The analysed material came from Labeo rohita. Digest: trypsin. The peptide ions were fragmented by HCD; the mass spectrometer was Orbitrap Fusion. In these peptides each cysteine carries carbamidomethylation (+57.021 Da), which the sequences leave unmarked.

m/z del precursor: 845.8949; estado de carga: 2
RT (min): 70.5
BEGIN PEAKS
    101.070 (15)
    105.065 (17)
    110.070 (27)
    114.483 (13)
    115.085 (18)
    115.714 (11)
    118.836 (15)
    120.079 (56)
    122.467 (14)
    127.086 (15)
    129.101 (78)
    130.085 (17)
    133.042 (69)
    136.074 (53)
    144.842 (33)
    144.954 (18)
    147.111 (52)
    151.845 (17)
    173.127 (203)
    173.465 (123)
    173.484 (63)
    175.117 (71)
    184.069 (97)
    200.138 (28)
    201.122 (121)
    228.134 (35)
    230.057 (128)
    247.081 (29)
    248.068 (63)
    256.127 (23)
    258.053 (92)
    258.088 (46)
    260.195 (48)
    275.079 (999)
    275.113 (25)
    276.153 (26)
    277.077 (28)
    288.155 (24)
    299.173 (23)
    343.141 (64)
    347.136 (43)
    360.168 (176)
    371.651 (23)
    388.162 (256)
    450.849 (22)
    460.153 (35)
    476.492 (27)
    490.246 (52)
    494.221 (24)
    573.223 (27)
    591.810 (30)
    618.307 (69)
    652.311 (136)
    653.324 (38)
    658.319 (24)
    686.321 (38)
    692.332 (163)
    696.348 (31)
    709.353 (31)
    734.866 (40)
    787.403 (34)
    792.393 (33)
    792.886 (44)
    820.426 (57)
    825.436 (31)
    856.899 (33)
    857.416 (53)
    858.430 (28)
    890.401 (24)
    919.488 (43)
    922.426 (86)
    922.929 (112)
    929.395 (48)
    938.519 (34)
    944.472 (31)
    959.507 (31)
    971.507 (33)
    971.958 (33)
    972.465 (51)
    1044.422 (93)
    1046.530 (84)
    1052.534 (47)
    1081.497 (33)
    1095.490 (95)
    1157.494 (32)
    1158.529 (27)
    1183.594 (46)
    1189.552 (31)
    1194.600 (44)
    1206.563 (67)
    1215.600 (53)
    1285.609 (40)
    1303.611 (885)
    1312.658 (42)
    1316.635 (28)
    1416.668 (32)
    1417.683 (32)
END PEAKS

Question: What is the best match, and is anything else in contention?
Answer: CNIPCSDLLQDDLK [0.99]

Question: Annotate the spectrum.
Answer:
  275.079 b2
  1303.611 y11
  388.162 b3
  360.168 a3
  652.311 y11(2+)
  230.057 int(CS-H2O)
  258.053 b2-NH3
  1046.530 y9
  129.101 y1-H2O
  133.042 a1
  618.307 y5
  1206.563 y10
  248.068 int(CS)
  147.111 y1
  490.246 y4
  260.195 y2
  258.088 int(PC)
  1285.609 y11-H2O
  228.134 int(NI)
  959.507 y8
  247.081 a2
  200.138 int(NI-CO)
  130.085 y1-NH3
  101.070 imm Q

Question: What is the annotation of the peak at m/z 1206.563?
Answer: Peak at m/z 1206.563, assigned y10: the last 10 residues (CSDLLQDDLK), charge 1+.

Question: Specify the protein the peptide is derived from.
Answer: lysozyme (ROHU_020580, A0A498N261), residues 92 to 105; the same sequence is also encoded elsewhere (other genes: 1).

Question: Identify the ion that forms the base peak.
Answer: Assignment for m/z 275.079: b2, i.e. the first 2 residues (CN), charge 1+.